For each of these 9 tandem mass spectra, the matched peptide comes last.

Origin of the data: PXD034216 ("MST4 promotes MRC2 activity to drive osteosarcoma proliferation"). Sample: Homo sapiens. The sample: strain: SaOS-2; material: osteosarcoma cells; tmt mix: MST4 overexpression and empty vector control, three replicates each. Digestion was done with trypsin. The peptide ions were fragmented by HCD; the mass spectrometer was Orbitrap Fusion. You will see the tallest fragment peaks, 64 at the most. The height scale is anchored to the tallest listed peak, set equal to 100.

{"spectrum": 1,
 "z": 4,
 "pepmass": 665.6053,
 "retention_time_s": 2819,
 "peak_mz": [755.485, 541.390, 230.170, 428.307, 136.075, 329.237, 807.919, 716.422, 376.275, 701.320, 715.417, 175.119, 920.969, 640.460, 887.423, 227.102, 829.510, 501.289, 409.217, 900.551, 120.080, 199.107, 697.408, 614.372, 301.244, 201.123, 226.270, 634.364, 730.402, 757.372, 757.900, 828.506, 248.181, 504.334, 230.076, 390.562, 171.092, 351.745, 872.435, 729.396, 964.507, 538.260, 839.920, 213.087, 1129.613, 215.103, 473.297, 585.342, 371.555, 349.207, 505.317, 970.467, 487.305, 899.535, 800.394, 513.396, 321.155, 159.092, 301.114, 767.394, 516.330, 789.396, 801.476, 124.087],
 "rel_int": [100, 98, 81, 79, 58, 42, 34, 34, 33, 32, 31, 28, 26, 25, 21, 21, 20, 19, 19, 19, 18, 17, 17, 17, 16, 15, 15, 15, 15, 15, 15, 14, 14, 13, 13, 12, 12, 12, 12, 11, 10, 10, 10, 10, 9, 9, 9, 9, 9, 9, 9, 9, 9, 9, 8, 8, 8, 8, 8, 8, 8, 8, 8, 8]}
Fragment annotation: 136.08: imm Y; 175.12: y1; 199.11: int. PE-CO; 213.09: int. DP; 215.10: int. VD; 227.10: int. PE; 230.17: whole tag; 301.24: a1; 321.16: y2-NH3; 329.24: b1; 409.22: y3; 428.31: b2; 487.31: int. K(+229.16)E; 513.40: a3; 516.33: int. TGK(+229.16); 538.26: y4; 541.39: b3; 640.46: b4; 701.32: y5; 755.49: b5; 789.40: y11++; 800.39: y6; 807.92: y12-CH4SO++; 839.92: y12++; 887.42: y7; 970.47: y8-CH4SO
Candidates, best first:
1. (+229.16)-VVIVDPETGK(+229.16)EM(+15.99)SVYEAYR (almost certain)
Mods: a TMT 6/10/11-plex tag on the N-terminus, a TMT 6/10/11-plex tag on K10 and oxidation on M12 | Chemical formula: C113[13C]8H193N25[15N]2O37S | Theoretical neutral mass: 2658.3980 Da | Mass error: -2.2 ppm | Neutral mass: 2658.392 Da | Residues whose order the peaks leave open: P6-E7, G9-M12, A17-Y18

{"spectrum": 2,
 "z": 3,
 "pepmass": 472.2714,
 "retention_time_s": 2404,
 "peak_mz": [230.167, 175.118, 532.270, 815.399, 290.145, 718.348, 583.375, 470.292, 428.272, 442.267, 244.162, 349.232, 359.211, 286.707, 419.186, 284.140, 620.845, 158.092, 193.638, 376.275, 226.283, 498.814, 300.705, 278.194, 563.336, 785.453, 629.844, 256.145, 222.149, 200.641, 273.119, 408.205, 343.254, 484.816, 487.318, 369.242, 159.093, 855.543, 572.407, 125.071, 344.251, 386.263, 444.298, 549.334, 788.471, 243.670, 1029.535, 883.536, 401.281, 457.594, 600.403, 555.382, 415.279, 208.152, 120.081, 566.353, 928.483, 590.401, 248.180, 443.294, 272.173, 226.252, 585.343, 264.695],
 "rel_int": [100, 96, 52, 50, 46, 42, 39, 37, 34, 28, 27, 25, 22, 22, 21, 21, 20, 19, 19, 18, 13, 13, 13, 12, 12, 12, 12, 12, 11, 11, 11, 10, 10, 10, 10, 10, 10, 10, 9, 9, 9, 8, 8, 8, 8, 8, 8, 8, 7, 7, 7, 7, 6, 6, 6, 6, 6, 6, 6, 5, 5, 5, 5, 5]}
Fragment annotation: 158.09: y1-NH3; 159.09: imm W; 175.12: y1; 193.64: b1++; 244.16: b2++; 256.15: int. PW-CO; 273.12: y2-NH3; 284.14: int. PW; 290.15: y2; 300.71: b3++; 349.23: b4++; 408.21: y6++; 419.19: y3; 442.27: b5++; 470.29: b2-NH3; 487.32: b2; 498.81: b6++; 532.27: y4; 563.34: b7++; 572.41: a3; 583.38: b3-NH3; 600.40: b3; 620.85: b8++; 718.35: y5; 815.40: y6; 855.54: a5; 883.54: b5; 928.48: y7; 1029.54: y8
Candidates, best first:
1. (+229.16)-RTIPWLEDR (almost certain)
Mods: a TMT 6/10/11-plex tag on the N-terminus | Chemical formula: C61[13C]4H104N17[15N]O17 | Theoretical neutral mass: 1413.7931 Da | Mass error: -0.5 ppm | Neutral mass: 1413.792 Da | Residues whose order the peaks leave open: none

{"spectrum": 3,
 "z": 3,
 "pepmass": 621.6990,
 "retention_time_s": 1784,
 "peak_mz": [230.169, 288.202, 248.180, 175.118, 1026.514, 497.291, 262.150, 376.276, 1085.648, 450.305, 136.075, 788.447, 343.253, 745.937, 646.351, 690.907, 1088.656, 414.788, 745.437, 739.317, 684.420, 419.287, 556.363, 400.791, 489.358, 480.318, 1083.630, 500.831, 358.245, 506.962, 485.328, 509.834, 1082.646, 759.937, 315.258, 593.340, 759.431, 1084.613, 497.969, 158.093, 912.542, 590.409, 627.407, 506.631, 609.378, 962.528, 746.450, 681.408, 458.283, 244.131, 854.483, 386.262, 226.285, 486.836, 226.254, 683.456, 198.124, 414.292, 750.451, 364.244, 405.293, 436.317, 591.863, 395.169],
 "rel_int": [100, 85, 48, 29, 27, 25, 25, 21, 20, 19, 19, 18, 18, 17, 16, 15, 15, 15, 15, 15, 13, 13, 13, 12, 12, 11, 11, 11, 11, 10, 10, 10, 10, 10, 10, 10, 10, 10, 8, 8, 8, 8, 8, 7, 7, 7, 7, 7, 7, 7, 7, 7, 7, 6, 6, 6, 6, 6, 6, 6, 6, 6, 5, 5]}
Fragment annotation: 158.09: y1-NH3; 175.12: y1; 230.17: whole tag; 244.13: int. SGV; 288.20: y2; 315.26: a1; 343.25: b1; 419.29: b3++; 480.32: b2; 609.38: b7++; 646.35: y6; 788.45: b11++; 1026.51: y10
Candidates, best first:
1. (+229.16)-LHK(+229.16)PPADSGVDLR (almost certain)
Mods: a TMT 6/10/11-plex tag on the N-terminus and a TMT 6/10/11-plex tag on K3 | Chemical formula: C77[13C]8H141N21[15N]2O23 | Theoretical neutral mass: 1862.0780 Da | Mass error: -1.5 ppm | Neutral mass: 1862.075 Da | Residues whose order the peaks leave open: P4-D7, S8-D11

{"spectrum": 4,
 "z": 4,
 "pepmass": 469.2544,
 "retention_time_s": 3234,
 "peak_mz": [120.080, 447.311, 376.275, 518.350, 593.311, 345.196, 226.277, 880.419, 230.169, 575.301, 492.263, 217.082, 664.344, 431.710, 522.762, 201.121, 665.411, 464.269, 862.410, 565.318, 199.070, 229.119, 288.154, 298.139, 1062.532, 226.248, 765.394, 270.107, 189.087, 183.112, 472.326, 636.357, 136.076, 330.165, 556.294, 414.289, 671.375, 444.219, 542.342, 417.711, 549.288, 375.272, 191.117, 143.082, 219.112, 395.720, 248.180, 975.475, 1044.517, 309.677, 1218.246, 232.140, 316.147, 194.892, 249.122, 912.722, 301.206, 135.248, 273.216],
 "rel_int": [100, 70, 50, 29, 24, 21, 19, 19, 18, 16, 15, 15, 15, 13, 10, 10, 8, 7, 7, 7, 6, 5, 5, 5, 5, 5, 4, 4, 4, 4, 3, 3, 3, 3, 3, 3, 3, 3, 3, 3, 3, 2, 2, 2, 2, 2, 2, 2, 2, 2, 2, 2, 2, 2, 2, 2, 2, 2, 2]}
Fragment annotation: 120.08: imm F; 143.08: int. AA; 183.11: int. LS-H2O; 189.09: int. TD-CO; 191.12: int. FA-CO; 199.07: int. TD-H2O; 201.12: int. LS; 217.08: int. TD; 219.11: int. FA; 229.12: int. DL; 230.17: whole tag; 249.12: int. FT; 298.14: int. DLS-H2O; 316.15: int. DLS; 330.17: int. TDL; 345.20: b1; 376.28: y1; 447.31: y2; 464.27: a2; 492.26: b2; 518.35: y3; 565.32: a3; 575.30: b3-H2O; 593.31: b3; 636.36: a4; 664.34: b4; 665.41: y4; 765.39: b5; 862.41: b6-H2O; 880.42: b6; 1062.53: b8-H2O
Candidates, best first:
1. (+229.16)-DFTATDLSEFAAK(+229.16) (almost certain)
Mods: a TMT 6/10/11-plex tag on the N-terminus and a TMT 6/10/11-plex tag on K13 | Chemical formula: C79[13C]8H134N16[15N]2O27 | Theoretical neutral mass: 1872.9875 Da | Mass error: +0.5 ppm | Neutral mass: 1872.988 Da | Residues whose order the peaks leave open: L7-E9

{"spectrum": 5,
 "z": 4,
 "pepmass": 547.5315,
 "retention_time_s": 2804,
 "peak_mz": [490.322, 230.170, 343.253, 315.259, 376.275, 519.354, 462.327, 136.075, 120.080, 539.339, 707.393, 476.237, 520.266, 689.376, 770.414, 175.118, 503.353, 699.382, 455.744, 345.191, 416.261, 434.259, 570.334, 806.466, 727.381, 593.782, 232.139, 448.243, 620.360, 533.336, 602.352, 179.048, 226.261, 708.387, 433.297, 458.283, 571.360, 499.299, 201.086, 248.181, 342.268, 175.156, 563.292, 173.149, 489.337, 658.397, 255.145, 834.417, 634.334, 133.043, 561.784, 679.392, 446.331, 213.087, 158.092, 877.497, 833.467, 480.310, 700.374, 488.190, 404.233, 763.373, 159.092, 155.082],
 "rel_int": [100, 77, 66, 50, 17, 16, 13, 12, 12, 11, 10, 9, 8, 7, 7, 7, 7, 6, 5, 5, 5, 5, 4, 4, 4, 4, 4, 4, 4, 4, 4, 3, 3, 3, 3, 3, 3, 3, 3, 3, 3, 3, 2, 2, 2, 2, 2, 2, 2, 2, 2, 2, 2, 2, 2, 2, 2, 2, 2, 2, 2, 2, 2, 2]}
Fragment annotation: 120.08: imm F; 136.08: imm Y; 230.17: whole tag; 376.28: y1; 455.74: b6++; 458.28: b2; 520.27: b7++; 539.34: y2; 571.36: b3; 593.78: b8++; 658.40: b4
Candidates, best first:
1. (+229.16)-DLISHDEM(+15.99)FSDIYK(+229.16) (highly likely)
Mods: a TMT 6/10/11-plex tag on the N-terminus, oxidation on M8 and a TMT 6/10/11-plex tag on K14 | Chemical formula: C92[13C]8H153N19[15N]2O31S | Theoretical neutral mass: 2186.0971 Da | Mass error: -0.1 ppm | Neutral mass: 2186.097 Da | Residues whose order the peaks leave open: D1-L2, H5-D6, F9-I12

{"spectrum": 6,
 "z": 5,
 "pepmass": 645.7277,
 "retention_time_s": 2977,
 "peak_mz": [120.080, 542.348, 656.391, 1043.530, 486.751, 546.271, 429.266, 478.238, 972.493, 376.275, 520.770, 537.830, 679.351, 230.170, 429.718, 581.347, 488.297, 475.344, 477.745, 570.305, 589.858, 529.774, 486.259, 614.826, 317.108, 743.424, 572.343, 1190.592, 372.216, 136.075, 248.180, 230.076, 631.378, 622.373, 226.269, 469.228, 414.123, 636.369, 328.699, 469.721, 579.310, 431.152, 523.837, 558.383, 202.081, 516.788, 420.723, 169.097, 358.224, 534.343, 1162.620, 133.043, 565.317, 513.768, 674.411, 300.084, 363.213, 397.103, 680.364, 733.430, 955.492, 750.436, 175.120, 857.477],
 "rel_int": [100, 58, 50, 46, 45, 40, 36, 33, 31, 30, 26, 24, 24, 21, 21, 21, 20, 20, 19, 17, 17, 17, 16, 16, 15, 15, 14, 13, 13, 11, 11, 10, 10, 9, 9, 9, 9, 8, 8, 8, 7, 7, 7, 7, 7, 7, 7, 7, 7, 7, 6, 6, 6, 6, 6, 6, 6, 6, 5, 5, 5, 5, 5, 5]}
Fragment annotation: 120.08: imm F; 133.04: imm C(cam); 136.08: imm Y; 230.17: whole tag; 376.28: y1; 429.72: b5++; 475.34: y2; 477.75: b6-NH3++; 486.26: b6++; 516.79: y7++; 520.77: b7-H2O++; 529.77: b7++; 558.38: y3-CH4SO; 570.31: b8-H2O++; 579.31: b8++; 614.83: b9++; 622.37: y3; 679.35: b10++; 750.44: y4
Candidates, best first:
1. (+229.16)-AYHEQLSVAEITNAC(+57.02)FEPANQM(+15.99)VK(+229.16) (highly likely)
Mods: a TMT 6/10/11-plex tag on the N-terminus, carbamidomethylation on C15, oxidation on M22 and a TMT 6/10/11-plex tag on K24 | Chemical formula: C135[13C]8H224N34[15N]2O44S2 | Theoretical neutral mass: 3223.6048 Da | Mass error: -0.8 ppm | Neutral mass: 3223.602 Da | Residues whose order the peaks leave open: A1-Q5, I11-E17, P18-N20

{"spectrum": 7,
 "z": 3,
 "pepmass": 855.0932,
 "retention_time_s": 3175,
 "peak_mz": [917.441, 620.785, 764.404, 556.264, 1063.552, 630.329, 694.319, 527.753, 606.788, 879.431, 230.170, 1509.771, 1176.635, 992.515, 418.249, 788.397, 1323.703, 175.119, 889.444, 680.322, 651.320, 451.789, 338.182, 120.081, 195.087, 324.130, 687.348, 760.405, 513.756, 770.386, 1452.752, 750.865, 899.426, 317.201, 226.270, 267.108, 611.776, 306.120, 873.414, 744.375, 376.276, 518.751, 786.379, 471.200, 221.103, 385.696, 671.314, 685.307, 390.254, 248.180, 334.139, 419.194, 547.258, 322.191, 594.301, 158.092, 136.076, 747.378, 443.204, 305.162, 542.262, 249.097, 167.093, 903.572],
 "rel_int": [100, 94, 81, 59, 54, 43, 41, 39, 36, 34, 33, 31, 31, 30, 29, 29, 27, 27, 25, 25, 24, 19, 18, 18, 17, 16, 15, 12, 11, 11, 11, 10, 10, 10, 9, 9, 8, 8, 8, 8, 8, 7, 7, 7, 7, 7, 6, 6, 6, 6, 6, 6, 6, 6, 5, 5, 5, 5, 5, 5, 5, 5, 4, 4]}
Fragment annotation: 120.08: imm F; 158.09: y1-NH3; 167.09: int. HG-CO; 175.12: y1; 195.09: int. HG; 230.17: whole tag; 249.10: int. EH-H2O; 267.11: int. EH; 305.16: y2-NH3; 306.12: int. EHG-H2O; 317.20: b1; 322.19: y2; 324.13: int. EHG; 334.14: int. GEF; 390.25: a2; 418.25: b2; 471.20: int. HGEF; 518.75: b8-H2O++; 527.75: b8++; 547.26: b9-H2O++; 556.26: b9++; 594.30: y5; 611.78: b10-H2O++; 620.79: b10++; 630.33: b4; 651.32: y6; 685.31: b11-H2O++; 687.35: b5; 694.32: b11++; 747.38: y7-NH3; 750.87: b12++; 760.41: a6; 764.40: y7; 770.39: b6-H2O; 786.38: b13++; 788.40: b6; 879.43: y8; 889.44: a7; 899.43: b7-H2O; 917.44: b7; 992.52: y9; 1063.55: y10; 1176.64: y11; 1323.70: y12; 1452.75: y13; 1509.77: y14
Candidates, best first:
1. (+229.16)-STPDGTEHGEFLALDLGGTNFR (almost certain)
Mods: a TMT 6/10/11-plex tag on the N-terminus | Chemical formula: C109[13C]4H172N29[15N]O38 | Theoretical neutral mass: 2562.2553 Da | Mass error: +0.9 ppm | Neutral mass: 2562.258 Da | Residues whose order the peaks leave open: P3-D4, G18-N20

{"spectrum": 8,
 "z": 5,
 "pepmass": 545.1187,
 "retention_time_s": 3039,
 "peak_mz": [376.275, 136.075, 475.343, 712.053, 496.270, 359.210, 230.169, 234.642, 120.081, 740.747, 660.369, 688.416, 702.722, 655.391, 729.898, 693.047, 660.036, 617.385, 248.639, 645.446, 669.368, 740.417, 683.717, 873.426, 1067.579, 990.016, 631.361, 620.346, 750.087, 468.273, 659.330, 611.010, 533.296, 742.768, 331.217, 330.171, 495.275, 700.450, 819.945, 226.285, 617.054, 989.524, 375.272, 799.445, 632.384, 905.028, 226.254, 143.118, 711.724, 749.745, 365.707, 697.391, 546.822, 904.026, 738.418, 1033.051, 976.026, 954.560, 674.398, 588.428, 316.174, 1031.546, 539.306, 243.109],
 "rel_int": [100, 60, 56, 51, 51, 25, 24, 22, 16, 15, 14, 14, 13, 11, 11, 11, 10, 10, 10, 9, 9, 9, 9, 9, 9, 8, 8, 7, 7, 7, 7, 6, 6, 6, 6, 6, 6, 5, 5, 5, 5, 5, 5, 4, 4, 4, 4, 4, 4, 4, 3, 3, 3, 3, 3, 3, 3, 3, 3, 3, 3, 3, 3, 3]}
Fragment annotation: 120.08: imm F; 136.08: imm Y; 230.17: whole tag; 248.64: b2++; 330.17: b3++; 331.22: a1; 359.21: b1; 376.28: y1; 468.27: a2; 475.34: y2; 496.27: b2; 588.43: y3; 617.05: y12+++; 617.39: y12+++ isotope; 620.35: b11+++; 632.38: y9++; 645.45: y4; 655.39: y13+++; 659.33: b3; 669.37: b12+++; 688.42: y14+++; 693.05: b13+++; 712.05: b14+++; 729.90: b8++; 742.77: y15+++; 749.75: b15+++; 799.45: b9-NH3++; 873.43: b5; 1067.58: b14++
Candidates, best first:
1. (+229.16)-EHYVDLK(+229.16)DRPFFAGLVK(+229.16) (almost certain)
Mods: a TMT 6/10/11-plex tag on the N-terminus, a TMT 6/10/11-plex tag on K7 and a TMT 6/10/11-plex tag on K17 | Chemical formula: C120[13C]12H204N27[15N]3O31 | Theoretical neutral mass: 2720.5622 Da | Mass error: -1.9 ppm | Neutral mass: 2720.557 Da | Residues whose order the peaks leave open: L6-D8, R9-F11

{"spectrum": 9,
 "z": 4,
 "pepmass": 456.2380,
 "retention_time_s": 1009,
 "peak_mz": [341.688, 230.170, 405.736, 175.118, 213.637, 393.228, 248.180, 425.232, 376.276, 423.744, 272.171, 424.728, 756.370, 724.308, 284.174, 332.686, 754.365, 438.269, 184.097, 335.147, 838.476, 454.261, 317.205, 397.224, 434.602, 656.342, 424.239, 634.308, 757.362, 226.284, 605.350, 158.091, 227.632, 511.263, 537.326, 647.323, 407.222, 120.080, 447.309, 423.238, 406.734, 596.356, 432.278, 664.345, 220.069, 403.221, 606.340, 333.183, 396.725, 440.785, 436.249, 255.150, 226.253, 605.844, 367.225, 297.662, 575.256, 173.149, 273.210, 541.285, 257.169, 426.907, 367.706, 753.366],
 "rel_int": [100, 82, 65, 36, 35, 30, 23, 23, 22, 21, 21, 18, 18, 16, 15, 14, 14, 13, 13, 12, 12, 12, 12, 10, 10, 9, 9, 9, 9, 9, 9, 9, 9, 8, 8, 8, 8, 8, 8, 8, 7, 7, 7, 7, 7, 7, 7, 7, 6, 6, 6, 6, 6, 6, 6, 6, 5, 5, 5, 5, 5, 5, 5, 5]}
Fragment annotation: 158.09: y1-NH3; 175.12: y1; 227.63: b2++; 230.17: whole tag; 297.66: b4-H2O++; 317.21: b1; 335.15: y2; 436.25: b2-H2O; 454.26: b2; 541.29: y6++; 634.31: y8++; 724.31: y5; 753.37: y10++
Candidates, best first:
1. (+229.16)-SHTGEK(+229.16)PYEC(+57.02)R (highly likely)
Mods: a TMT 6/10/11-plex tag on the N-terminus, a TMT 6/10/11-plex tag on K6 and carbamidomethylation on C10 | Chemical formula: C72[13C]8H126N20[15N]2O24S | Theoretical neutral mass: 1820.9245 Da | Mass error: -0.9 ppm | Neutral mass: 1820.923 Da | Residues whose order the peaks leave open: G4-E5, P7-E9